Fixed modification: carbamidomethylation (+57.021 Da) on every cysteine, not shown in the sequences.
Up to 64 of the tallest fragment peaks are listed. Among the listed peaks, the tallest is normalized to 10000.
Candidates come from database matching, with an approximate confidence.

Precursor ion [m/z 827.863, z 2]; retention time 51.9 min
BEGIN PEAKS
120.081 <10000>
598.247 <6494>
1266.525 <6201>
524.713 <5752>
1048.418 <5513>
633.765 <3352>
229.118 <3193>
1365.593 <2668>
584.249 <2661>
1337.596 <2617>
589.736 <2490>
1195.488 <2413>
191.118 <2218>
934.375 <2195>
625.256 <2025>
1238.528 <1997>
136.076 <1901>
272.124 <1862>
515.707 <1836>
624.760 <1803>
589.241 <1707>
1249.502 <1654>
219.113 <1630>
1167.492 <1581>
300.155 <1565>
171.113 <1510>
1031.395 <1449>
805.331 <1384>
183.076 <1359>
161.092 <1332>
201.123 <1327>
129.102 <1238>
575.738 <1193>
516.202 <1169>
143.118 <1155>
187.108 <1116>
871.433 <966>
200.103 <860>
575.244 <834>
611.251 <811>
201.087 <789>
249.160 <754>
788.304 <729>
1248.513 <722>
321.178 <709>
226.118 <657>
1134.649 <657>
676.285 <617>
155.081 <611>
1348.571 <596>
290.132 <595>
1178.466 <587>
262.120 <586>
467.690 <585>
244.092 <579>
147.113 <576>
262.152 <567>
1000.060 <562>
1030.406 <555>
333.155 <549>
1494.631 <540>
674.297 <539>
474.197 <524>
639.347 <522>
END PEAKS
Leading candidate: QMREMEENFAVEAA 0.99
Chemical formula: C68H107N19O25S2
Monoisotopic mass: 1653.7127 Da
Share of listed intensity explained: 84%
Bond coverage: 8 of 13
From protein: Vimentin (VIM, P08670)
Taxon: Homo sapiens
Precursor neutral mass: 1653.711 Da
Peptide ends: one end was not made by the enzyme
What each peak is: imm. F at 120.081 | int AV-CO at 143.118 | y2 at 161.092 | int AV at 171.113 | int EA-H2O at 183.076 | int FA-CO at 191.118 | int EA at 201.087 | int VE-CO at 201.123 | int FA at 219.113 | int VE at 229.118 | int EN at 244.092 | int NF at 262.120 | y3-H2O at 272.124 | y3 at 290.132 | int AVE at 300.155 | int NFA at 333.155 | b7++ at 467.690 | b8-H2O++ at 515.707 | b8-NH3++ at 516.202 | b8++ at 524.713 | b9-H2O++ at 589.241 | b9-NH3++ at 589.736 | b9++ at 598.247 | b10-H2O++ at 624.760 | b10-NH3++ at 625.256 | b10++ at 633.765 | b11-H2O++ at 674.297 | b5 at 676.285 | b6-NH3 at 788.304 | b6 at 805.331 | b7 at 934.375 | b8-H2O at 1030.406 | b8-NH3 at 1031.395 | b8 at 1048.418 | a9 at 1167.492 | b9-NH3 at 1178.466 | b9 at 1195.488 | a10 at 1238.528 | b10-H2O at 1248.513 | b10-NH3 at 1249.502 | b10 at 1266.525 | a11 at 1337.596 | b11-NH3 at 1348.571 | b11 at 1365.593 | b12 at 1494.631

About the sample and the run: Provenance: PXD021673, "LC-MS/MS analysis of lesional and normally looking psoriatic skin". Source organism: Homo sapiens. Conditions of this sample: material: healthy skin; clinical group: healthy volunteer. The protease used was trypsin. The spectra come from Q Exactive, and fragmentation was by HCD.